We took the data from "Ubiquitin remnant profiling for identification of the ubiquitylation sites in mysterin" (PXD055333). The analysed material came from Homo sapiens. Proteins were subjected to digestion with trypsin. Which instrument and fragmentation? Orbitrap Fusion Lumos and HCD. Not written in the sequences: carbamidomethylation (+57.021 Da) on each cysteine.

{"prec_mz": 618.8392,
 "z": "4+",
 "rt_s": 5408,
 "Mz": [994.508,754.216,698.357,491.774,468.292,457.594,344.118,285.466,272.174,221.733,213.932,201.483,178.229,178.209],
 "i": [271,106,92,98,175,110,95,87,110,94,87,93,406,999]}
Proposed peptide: IAAGQAVEAIVK[+114.0429]NVPEWNPVPR (0.60); alternatively anything else (0.40)
Precursor neutral mass: 2471.328 Da
Matched peaks: 994.508 [y8], 468.292 [y4], 272.174 [y2]